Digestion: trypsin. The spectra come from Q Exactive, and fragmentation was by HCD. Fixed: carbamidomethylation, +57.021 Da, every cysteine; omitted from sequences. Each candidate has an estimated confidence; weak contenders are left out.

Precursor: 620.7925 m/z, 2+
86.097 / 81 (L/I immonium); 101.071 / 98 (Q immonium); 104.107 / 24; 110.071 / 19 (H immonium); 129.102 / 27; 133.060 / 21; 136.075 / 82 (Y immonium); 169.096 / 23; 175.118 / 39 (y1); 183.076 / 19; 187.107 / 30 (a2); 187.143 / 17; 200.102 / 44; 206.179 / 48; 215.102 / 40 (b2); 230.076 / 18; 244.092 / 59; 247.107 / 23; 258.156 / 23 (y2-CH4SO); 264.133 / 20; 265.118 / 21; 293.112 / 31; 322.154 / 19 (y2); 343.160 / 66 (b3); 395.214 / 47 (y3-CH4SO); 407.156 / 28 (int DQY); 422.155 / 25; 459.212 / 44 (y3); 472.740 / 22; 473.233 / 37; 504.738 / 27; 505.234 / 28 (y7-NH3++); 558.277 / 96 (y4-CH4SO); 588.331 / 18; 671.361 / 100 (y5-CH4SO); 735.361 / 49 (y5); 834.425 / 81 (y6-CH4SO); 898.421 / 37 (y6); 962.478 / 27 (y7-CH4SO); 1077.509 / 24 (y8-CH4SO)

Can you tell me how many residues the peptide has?
Peptide length = 9 residues.

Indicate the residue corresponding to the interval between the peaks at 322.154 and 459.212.
The separation is 137.058, consistent with histidine (H) at residue mass 137.059.

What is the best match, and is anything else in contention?
VDQYLYHM(ox)R (confidence 0.99)